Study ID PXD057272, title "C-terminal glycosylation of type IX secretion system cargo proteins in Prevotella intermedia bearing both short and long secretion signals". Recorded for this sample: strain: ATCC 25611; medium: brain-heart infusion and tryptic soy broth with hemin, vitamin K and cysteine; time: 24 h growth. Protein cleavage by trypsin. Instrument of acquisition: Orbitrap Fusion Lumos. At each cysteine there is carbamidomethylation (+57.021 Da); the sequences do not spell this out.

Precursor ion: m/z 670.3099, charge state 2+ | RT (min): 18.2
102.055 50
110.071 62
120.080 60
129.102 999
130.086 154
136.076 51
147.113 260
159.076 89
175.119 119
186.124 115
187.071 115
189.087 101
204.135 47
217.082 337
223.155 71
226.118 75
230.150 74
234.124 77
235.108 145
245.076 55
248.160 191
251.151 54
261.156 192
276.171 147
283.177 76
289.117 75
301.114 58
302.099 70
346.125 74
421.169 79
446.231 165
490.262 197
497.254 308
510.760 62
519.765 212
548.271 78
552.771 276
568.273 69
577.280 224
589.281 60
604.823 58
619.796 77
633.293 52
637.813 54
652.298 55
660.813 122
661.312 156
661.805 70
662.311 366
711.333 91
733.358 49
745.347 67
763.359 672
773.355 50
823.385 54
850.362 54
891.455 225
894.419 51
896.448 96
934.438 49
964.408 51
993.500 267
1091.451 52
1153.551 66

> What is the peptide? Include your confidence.
GEN[Deamidated]FKTGDGGQTK
Confidence: almost certain
Alternatives: none found

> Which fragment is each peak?
m/z 147.11: y1 +K
m/z 248.16: y2 +T
m/z 490.26: y5 +GGQ
m/z 662.31: y7 +GD
m/z 763.36: y8 +T
m/z 891.46: y9 +K
m/z 446.23: y9(2+)
m/z 519.77: y10(2+) +F
m/z 1153.55: y11 +N[Deamidated]
m/z 577.28: y11(2+)
m/z 187.07: b2 +GE
m/z 302.10: b3 +N[Deamidated]
m/z 850.36: b8
m/z 964.41: b10 +GG
m/z 129.10: y1-H2O
m/z 130.09: y1-NH3
m/z 230.15: y2-H2O
m/z 745.35: y8-H2O
m/z 510.76: y10-H2O(2+)
m/z 568.27: y11-H2O(2+)
m/z 633.29: y12-NH3(2+)
m/z 159.08: a2
m/z 217.08: internal EN[Deamidated]-CO
m/z 245.08: internal EN[Deamidated]
m/z 276.17: internal FK
m/z 102.06: imm. E
m/z 120.08: imm. F

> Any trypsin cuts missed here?
Count: 1. Location: after K5.

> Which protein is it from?
Uncharacterized protein (CLI71_01770, A0A2A6EIA8), residues 83 to 95 (shared; other genes: 8).

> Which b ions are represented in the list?
b2, b3, b8 and b10.